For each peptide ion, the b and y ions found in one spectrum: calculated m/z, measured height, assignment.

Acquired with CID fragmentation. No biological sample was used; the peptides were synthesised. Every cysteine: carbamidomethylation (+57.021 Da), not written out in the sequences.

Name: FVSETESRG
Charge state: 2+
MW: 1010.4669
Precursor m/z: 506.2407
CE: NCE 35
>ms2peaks
247.1441 | 24.0 b2; 319.1725 | 6.0 y3; 334.1761 | 3.0 b3; 383.1723 | 3.0 y7^2; 432.7065 | 3.0 y8^2; 448.2150 | 7.0 y4; 463.2187 | 6.0 b4; 468.7247 | 31.0 b8^2
549.2627 | 12.0 y5; 564.2664 | 3.0 b5; 678.3053 | 7.0 y6; 693.3090 | 2.0 b6; 765.3373 | 100.0 y7; 864.4058 | 2.0 y8
//

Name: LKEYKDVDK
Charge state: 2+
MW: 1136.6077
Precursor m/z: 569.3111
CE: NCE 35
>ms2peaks
242.1863 | 19.6 b2; 262.1397 | 8.7 y2; 361.2082 | 28.3 y3; 371.2289 | 19.6 b3; 448.7216 | 6.5 y7^2; 476.2351 | 37.0 y4; 496.2584 | 8.7 b8^2; 512.7691 | 56.5 y8^2
534.2922 | 10.9 b4; 604.3301 | 10.9 y5; 662.3872 | 8.7 b5; 767.3934 | 34.8 y6; 777.4141 | 17.4 b6; 876.4825 | 8.7 b7; 896.4360 | 100.0 y7; 991.5095 | 34.8 b8
1024.5310 | 2.2 y8
//

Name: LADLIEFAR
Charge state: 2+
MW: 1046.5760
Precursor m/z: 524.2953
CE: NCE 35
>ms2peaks
175.1190 | 7.0 y1; 185.1284 | 15.0 b2; 246.1561 | 10.0 y2; 300.1554 | 39.0 b3; 374.7213 | 1.0 y6^2; 393.2245 | 48.0 y3; 413.2395 | 58.0 b4; 432.2347 | 4.0 y7^2
467.7533 | 4.0 y8^2; 635.3511 | 100.0 y5; 655.3661 | 21.0 b6; 748.4352 | 22.0 y6; 802.4345 | 9.0 b7; 863.4622 | 81.0 y7; 873.4716 | 7.0 b8; 934.4993 | 9.0 y8
//

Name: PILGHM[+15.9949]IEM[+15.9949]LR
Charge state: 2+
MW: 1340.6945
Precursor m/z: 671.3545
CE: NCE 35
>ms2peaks
211.1441 | 11.0 b2; 259.6579 | 2.0 b5^2; 288.2030 | 7.0 y2; 324.2282 | 12.0 b3; 339.1862 | 3.0 y5^2; 381.2496 | 6.0 b4; 389.7177 | 2.0 b7^2; 412.7039 | 4.0 y6^2
435.2384 | 20.0 y3; 454.2390 | 2.0 b8^2; 481.2333 | 34.0 y7^2; 509.7440 | 22.0 y8^2; 518.3085 | 26.0 b5; 527.7567 | 14.0 b9^2; 564.2810 | 27.0 y4; 566.2861 | 100.0 y9^2
584.2986 | 12.0 b10^2; 622.8281 | 20.0 y10^2; 665.3439 | 2.0 b6; 677.3651 | 13.0 y5; 778.4280 | 11.0 b7; 824.4005 | 28.0 y6; 907.4706 | 17.0 b8; 961.4594 | 21.0 y7
1018.4808 | 43.0 y8; 1054.5060 | 6.0 b9; 1131.5649 | 17.0 y9; 1167.5901 | 15.0 b10
//